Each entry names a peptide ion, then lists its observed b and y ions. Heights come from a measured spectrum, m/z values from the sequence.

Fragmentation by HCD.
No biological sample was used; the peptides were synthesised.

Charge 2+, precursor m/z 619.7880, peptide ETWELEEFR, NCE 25
175.1190 9 y1
231.0975 15 b2
322.1874 24 y2
417.1768 7 b3
451.2299 34 y3
504.7429 37 y7++
546.2195 8 b4
555.2667 4 y8++
580.2725 86 y4
659.3035 3 b5
693.3566 100 y5
822.3992 63 y6
1008.4785 38 y7
1109.5262 1 y8

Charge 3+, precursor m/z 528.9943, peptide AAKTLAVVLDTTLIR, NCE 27
143.0815 2 b2
175.1190 9 y1
271.1765 3 b3
278.6763 2 b6++
288.2030 12 y2
302.1949 4 y5++
328.2105 10 b7++
372.2242 1 b4
377.7447 30 b8++
401.2871 21 y3
416.2504 13 y7++
434.2867 6 b9++
465.7846 5 y8++
485.3082 5 b5
491.8002 3 b10++
502.3347 29 y4
542.3240 6 b11++
556.3453 30 b6
603.3824 45 y5
655.4138 100 b7
718.4094 95 y6
754.4822 58 b8
831.4935 45 y7
867.5662 2 b9
930.5618 7 y8
982.5931 2 b10

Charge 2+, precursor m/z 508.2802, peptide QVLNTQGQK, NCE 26
147.1128 31 y1
228.1343 35 b2
332.1928 32 y3
338.1747 5 y6++
341.2183 4 b3
394.7167 10 y7++
460.2514 16 y4
561.2991 39 y5
675.3420 69 y6
788.4261 100 y7
869.4476 12 b8
887.4945 7 y8

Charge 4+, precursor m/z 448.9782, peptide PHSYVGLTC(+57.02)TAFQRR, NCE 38
175.1190 44 y1
235.1190 100 b2
260.1488 6 y6+++
303.6772 3 y4++
322.1510 18 b3
339.1957 15 y5++
389.7196 28 y6++
469.7349 50 y7++
485.2143 18 b4
520.2587 69 y8++
576.8008 10 y9++
605.3115 42 y10++
641.3042 19 b6
677.3842 2 y5